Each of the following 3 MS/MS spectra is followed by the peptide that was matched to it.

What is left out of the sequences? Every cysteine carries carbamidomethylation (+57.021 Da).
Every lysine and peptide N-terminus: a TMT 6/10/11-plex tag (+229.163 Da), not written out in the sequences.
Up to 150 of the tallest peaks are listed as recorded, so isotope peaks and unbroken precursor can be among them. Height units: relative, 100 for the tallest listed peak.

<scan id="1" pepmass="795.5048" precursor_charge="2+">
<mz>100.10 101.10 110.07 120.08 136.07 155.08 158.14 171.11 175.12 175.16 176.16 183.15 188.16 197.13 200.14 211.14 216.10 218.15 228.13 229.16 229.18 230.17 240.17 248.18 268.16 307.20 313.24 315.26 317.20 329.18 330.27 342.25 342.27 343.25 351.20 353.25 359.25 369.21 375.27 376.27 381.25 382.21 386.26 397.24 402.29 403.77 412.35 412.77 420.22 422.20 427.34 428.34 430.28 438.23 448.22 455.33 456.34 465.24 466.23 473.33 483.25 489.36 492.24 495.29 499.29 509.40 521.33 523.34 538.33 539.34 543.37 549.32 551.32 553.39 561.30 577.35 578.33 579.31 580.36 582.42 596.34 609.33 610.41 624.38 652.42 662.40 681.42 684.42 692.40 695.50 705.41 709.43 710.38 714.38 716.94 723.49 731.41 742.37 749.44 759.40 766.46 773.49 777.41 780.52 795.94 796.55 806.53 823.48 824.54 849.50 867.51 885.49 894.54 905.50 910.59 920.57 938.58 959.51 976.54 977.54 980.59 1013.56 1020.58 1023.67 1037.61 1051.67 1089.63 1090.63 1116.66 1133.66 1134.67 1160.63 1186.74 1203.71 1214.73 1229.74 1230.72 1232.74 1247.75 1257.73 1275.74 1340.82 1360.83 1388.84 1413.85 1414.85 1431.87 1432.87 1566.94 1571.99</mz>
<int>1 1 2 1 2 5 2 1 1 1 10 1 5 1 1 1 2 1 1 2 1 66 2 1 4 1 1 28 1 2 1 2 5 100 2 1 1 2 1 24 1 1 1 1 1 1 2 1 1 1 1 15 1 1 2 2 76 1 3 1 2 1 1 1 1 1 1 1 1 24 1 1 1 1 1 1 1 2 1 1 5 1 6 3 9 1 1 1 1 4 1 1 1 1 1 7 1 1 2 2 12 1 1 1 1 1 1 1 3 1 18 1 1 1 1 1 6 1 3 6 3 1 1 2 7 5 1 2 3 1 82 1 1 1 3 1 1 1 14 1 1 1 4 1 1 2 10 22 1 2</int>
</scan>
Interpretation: LLPGITNLYK
Confidence in the match: high
Mods: only the fixed ones; Theoretical neutral mass: 1588.9958 Da; Precursor mass error: -0.5 ppm; Cleavages seen: 9 of 9; Organism: Nematostella vectensis
Assigned peaks: 376.27 -> y1, 539.34 -> y2, 652.42 -> y3, 766.46 -> y4, 867.51 -> y5, 980.59 -> y6, 1037.61 -> y7, 1134.67 -> y8, 1247.75 -> y9, 624.38 -> y9++, 343.25 -> b1, 456.34 -> b2, 553.39 -> b3, 610.41 -> b4, 723.49 -> b5, 824.54 -> b6, 938.58 -> b7, 1051.67 -> b8, 1214.73 -> b9, 359.25 -> y1-NH3, 521.33 -> y2-H2O, 749.44 -> y4-NH3, 849.50 -> y5-H2O, 1020.58 -> y7-NH3, 1116.66 -> y8-H2O, 1229.74 -> y9-H2O, 1230.72 -> y9-NH3, 806.53 -> b6-H2O, 920.57 -> b7-H2O, 315.26 -> a1, 428.34 -> a2, 582.42 -> a4, 695.50 -> a5, 910.59 -> a7, 1023.67 -> a8, 155.08 -> internal PG, 171.11 -> internal GI, 183.15 -> internal LP-CO, 200.14 -> internal NL-CO, 211.14 -> internal LP, 216.10 -> internal TN, 228.13 -> internal NL, 268.16 -> internal LPG, 329.18 -> internal ITN, 369.21 -> internal PGIT, 381.25 -> internal LPGI, 483.25 -> internal PGITN, 492.24 -> internal TNLY, 596.34 -> internal PGITNL, 136.07 -> immonium Y, 230.17 -> cleaved tag

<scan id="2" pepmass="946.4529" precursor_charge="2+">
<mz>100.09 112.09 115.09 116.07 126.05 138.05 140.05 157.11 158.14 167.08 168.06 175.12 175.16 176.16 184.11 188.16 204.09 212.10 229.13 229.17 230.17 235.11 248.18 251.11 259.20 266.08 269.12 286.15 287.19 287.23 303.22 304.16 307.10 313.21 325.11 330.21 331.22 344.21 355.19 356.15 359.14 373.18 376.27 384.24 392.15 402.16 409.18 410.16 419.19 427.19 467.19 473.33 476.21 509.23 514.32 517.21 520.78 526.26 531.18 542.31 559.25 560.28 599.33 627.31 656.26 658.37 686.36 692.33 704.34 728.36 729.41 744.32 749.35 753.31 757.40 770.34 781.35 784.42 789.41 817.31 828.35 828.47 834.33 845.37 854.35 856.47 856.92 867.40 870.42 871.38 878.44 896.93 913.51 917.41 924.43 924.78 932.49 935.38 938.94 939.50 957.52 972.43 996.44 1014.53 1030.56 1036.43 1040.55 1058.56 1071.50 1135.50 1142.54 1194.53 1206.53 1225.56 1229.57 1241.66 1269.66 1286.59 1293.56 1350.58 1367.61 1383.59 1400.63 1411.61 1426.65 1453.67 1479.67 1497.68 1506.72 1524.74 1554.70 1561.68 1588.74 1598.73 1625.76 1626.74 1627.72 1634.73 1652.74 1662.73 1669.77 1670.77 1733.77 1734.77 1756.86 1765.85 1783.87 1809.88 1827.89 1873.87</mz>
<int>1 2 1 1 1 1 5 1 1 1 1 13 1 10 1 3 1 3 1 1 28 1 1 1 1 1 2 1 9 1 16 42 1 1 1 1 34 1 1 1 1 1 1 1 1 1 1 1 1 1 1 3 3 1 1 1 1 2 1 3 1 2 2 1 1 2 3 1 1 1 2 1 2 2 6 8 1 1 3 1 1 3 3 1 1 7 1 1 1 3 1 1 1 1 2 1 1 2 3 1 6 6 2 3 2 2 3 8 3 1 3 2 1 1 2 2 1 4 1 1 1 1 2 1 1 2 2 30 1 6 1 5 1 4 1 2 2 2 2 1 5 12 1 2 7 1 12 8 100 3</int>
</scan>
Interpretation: TPNGSAVTTPNM[+15.9949]GDER
Confidence in the match: high
Mods: oxidation on M12; Theoretical neutral mass: 1890.8944 Da; Precursor mass error: -1.7 ppm; Cleavages seen: 13 of 15; Organism: Nematostella vectensis
Assigned peaks: 175.12 -> y1, 304.16 -> y2, 419.19 -> y3, 476.21 -> y4, 834.33 -> y7, 935.38 -> y8, 1036.43 -> y9, 1135.50 -> y10, 1206.53 -> y11, 1293.56 -> y12, 1350.58 -> y13, 1561.68 -> y15, 781.35 -> y15++, 331.22 -> b1, 542.31 -> b3, 599.33 -> b4, 686.36 -> b5, 757.40 -> b6, 856.47 -> b7, 957.52 -> b8, 1058.56 -> b9, 1269.66 -> b11, 1588.74 -> b14, 157.11 -> y1-H2O, 286.15 -> y2-H2O, 402.16 -> y3-NH3, 770.34 -> y7-CH4SO, 817.31 -> y7-NH3, 871.38 -> y8-CH4SO, 972.43 -> y9-CH4SO, 1071.50 -> y10-CH4SO, 559.25 -> y10-H2O++, 1142.54 -> y11-CH4SO, 1229.57 -> y12-CH4SO, 1286.59 -> y13-CH4SO, 1400.63 -> y14-CH4SO, 1497.68 -> y15-CH4SO, 749.35 -> y15-CH4SO++, 939.50 -> b8-H2O, 1040.55 -> b9-H2O, 1524.74 -> b14-CH4SO, 303.22 -> a1, 514.32 -> a3, 658.37 -> a5, 729.41 -> a6, 828.47 -> a7, 1030.56 -> a9, 1241.66 -> a11, 269.12 -> internal PNG, 356.15 -> internal PNGS, 359.14 -> internal PNM[+15.9949], 427.19 -> internal PNGSA, 526.26 -> internal PNGSAV, 531.18 -> internal PNM[+15.9949]GD, 112.09 -> immonium R-NH3, 230.17 -> cleaved tag

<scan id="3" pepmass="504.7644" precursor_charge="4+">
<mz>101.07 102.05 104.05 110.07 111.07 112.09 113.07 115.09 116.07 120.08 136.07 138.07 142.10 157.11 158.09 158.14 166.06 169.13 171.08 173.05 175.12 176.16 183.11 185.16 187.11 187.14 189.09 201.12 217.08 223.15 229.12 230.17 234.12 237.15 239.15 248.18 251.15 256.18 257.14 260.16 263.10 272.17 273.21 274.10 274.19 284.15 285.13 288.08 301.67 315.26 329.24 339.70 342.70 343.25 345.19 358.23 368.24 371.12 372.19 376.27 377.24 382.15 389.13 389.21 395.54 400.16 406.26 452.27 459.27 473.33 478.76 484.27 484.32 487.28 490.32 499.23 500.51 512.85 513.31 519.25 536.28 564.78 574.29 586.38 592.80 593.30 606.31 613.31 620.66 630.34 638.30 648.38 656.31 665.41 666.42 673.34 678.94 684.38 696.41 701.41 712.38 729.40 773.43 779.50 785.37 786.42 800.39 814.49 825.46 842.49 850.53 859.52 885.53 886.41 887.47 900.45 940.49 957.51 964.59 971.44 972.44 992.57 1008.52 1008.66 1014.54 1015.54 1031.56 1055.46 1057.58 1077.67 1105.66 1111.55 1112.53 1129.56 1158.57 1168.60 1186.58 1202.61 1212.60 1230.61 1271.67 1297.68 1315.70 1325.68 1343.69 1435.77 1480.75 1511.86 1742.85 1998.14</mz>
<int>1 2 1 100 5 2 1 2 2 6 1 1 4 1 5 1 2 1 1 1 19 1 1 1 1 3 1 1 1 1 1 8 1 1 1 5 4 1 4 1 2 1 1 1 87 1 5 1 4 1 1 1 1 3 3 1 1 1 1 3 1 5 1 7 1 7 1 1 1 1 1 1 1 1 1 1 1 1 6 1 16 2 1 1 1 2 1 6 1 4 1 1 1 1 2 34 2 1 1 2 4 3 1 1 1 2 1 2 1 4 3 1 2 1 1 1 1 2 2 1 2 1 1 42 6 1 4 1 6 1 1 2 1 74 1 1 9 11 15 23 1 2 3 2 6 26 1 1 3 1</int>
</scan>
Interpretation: DREVLDGDTIHFDVR
Confidence in the match: high
Mods: only the fixed ones; Theoretical neutral mass: 2015.0275 Da; Precursor mass error: +0.5 ppm; Cleavages seen: 14 of 14; Organism: Nematostella vectensis
Assigned peaks: 175.12 -> y1, 274.19 -> y2, 389.21 -> y3, 536.28 -> y4, 673.34 -> y5, 786.42 -> y6, 887.47 -> y7, 345.19 -> b1, 251.15 -> b2++, 630.34 -> b3, 729.40 -> b4, 842.49 -> b5, 957.51 -> b6, 1014.54 -> b7, 1129.56 -> b8, 1230.61 -> b9, 1343.69 -> b10, 1480.75 -> b11, 1742.85 -> b13, 157.11 -> y1-H2O, 158.09 -> y1-NH3, 256.18 -> y2-H2O, 372.19 -> y3-NH3, 519.25 -> y4-NH3, 656.31 -> y5-NH3, 484.27 -> b2-NH3, 613.31 -> b3-NH3, 712.38 -> b4-NH3, 825.46 -> b5-NH3, 940.49 -> b6-NH3, 1111.55 -> b8-H2O, 1112.53 -> b8-NH3, 1212.60 -> b9-H2O, 1325.68 -> b10-H2O, 701.41 -> a4, 814.49 -> a5, 1202.61 -> a9, 1315.70 -> a10, 500.51 -> p-NH3++++, 1008.52 -> p++, 173.05 -> internal DG, 189.09 -> internal DT-CO, 201.12 -> internal EV-CO, 217.08 -> internal DT, 229.12 -> internal EV, 257.14 -> internal HF-CO, 263.10 -> internal FD, 274.10 -> internal GDT, 285.13 -> internal HF, 288.08 -> internal DGD, 389.13 -> internal DGDT, 400.16 -> internal HFD, 499.23 -> internal HFDV, 102.05 -> immonium E, 110.07 -> immonium H, 112.09 -> immonium R-NH3, 120.08 -> immonium F, 230.17 -> cleaved tag, 111.07 -> immonium H isotope, 1015.54 -> b7 isotope

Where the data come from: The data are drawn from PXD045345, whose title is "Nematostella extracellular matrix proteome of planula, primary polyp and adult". The sample material stems from Nematostella vectensis. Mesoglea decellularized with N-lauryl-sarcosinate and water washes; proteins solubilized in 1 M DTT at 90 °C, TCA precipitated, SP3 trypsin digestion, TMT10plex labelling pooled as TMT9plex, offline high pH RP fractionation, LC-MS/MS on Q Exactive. Experimental condition: material: decellularized mesoglea (extracellular matrix). The proteins had been digested by trypsin. The peptides were measured on Q Exactive.